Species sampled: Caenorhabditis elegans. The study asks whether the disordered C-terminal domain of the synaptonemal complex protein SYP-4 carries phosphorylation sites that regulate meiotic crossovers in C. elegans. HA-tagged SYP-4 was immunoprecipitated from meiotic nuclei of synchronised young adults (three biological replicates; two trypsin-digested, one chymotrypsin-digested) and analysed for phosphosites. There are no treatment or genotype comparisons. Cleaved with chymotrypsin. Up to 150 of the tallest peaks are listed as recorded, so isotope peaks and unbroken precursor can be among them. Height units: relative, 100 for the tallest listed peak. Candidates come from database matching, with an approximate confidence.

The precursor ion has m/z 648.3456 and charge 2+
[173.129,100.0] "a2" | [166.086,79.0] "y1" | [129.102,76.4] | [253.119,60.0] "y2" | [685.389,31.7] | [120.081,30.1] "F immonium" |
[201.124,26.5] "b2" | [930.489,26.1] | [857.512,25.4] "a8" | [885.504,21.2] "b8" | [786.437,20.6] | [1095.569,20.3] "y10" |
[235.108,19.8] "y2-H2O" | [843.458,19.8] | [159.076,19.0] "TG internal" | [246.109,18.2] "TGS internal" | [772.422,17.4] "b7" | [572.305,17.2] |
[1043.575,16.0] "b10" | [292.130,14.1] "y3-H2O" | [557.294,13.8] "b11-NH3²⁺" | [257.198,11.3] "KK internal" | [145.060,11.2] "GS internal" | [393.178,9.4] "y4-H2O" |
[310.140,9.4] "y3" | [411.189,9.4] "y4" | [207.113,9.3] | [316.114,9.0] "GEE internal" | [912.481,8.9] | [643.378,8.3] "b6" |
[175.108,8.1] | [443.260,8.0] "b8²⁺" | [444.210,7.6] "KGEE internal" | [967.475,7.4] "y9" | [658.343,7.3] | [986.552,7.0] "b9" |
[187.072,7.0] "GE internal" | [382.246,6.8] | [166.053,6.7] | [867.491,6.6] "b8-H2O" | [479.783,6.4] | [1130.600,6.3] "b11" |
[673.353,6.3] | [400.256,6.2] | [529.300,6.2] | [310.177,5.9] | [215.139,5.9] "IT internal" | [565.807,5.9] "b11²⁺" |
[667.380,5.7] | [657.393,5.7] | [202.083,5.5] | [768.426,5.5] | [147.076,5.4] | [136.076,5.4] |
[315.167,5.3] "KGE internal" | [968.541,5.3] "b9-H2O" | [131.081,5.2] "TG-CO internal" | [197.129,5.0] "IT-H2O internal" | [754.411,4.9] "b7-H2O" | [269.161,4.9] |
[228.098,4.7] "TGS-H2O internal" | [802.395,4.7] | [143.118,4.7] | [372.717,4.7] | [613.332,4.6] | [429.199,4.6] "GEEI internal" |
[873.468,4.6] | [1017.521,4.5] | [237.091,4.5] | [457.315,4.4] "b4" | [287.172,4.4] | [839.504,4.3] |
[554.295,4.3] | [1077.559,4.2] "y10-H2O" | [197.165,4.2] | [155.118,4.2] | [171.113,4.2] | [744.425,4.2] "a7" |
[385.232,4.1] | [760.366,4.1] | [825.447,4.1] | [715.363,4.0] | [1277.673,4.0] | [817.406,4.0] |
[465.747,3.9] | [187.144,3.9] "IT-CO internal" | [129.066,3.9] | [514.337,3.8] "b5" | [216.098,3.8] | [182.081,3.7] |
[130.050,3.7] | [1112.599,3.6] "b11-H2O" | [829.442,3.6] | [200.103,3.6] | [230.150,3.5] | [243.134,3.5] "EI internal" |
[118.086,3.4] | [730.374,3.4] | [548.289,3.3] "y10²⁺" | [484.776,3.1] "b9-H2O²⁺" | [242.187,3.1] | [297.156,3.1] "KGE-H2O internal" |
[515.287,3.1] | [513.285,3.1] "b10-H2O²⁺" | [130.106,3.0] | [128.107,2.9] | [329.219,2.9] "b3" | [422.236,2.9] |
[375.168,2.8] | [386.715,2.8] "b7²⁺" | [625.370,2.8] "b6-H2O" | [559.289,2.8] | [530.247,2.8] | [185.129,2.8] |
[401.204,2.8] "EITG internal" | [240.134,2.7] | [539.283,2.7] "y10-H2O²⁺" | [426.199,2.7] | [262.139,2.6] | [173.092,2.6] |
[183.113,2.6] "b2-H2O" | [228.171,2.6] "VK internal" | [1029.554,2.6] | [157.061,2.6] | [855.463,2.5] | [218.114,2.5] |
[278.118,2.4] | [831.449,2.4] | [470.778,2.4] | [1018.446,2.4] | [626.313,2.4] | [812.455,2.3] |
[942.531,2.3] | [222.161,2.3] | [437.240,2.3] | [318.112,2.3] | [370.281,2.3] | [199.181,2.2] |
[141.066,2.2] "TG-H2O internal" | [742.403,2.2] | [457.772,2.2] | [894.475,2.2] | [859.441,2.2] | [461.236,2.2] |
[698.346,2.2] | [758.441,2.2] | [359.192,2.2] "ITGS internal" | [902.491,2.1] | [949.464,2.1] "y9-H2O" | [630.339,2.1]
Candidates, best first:
- TVKKGEEITGSF 99%
Calculated monoisotopic mass: 1294.6769 Da
Share of listed intensity explained: 58%
Bond coverage: 10 of 11
Taxon: Caenorhabditis elegans
Neutral mass: 1294.677 Da
Order not fixed by the main ion series: T1-V2